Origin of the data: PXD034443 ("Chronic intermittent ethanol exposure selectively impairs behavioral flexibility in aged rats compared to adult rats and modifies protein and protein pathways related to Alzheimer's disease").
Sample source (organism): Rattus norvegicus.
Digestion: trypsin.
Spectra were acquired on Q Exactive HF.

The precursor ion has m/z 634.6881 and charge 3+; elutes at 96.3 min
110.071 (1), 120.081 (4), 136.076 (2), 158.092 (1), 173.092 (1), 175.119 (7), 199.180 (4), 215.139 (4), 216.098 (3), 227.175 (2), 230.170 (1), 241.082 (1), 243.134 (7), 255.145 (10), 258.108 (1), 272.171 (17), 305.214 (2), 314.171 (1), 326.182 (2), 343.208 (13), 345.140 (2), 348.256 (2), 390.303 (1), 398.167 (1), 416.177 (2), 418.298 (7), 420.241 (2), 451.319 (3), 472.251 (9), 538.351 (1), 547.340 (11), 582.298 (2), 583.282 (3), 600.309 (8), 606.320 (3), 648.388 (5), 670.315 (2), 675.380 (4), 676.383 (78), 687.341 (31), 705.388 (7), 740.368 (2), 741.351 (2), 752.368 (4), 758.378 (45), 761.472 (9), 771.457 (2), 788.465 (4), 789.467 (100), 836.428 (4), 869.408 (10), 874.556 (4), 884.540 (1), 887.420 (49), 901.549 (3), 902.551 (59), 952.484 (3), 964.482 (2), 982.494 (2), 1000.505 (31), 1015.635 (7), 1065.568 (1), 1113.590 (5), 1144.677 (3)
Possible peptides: {"[TMTpro]-LEELLLEASQEAPR": 0.99}
Elemental formula: C77[13C]7H141N19[15N]2O28 | Precursor error: -0.3 ppm | Explained intensity: 91% | Bonds covered: 13 of 13 | Taxon: Rattus norvegicus
Labelled peaks:
110.071 1 n/a
120.081 4 n/a
136.076 2 n/a
158.092 1 y1-NH3
173.092 1 n/a
175.119 7 y1
199.180 4 internal-LL-CO
215.139 4 internal-EL-CO
216.098 3 internal-SQ
227.175 2 internal-LL
230.170 1 n/a
241.082 1 n/a
243.134 7 internal-EL
255.145 10 y2-NH3
258.108 1 internal-QE
272.171 17 y2
305.214 2 intact tag
314.171 1 internal-LEA
326.182 2 y3-NH3
343.208 13 y3
345.140 2 internal-SQE
348.256 2 n/a
390.303 1 a1
398.167 1 n/a
416.177 2 internal-EASQ
418.298 7 b1
420.241 2 n/a
451.319 3 n/a
472.251 9 y4
538.351 1 n/a
547.340 11 b2
582.298 2 y5-H2O
583.282 3 y5-NH3
600.309 8 y5
606.320 3 n/a
648.388 5 a3
670.315 2 y6-NH3
675.380 4 n/a
676.383 78 b3
687.341 31 y6
705.388 7 n/a
740.368 2 y7-H2O
741.351 2 y7-NH3
752.368 4 n/a
758.378 45 y7
761.472 9 a4
771.457 2 b4-H2O
788.465 4 n/a
789.467 100 b4
836.428 4 n/a
869.408 10 y8-H2O
874.556 4 a5
884.540 1 b5-H2O
887.420 49 y8
901.549 3 n/a
902.551 59 b5
952.484 3 n/a
964.482 2 n/a
982.494 2 y9-H2O
1000.505 31 y9
1015.635 7 b6
1065.568 1 n/a
1113.590 5 y10
1144.677 3 b7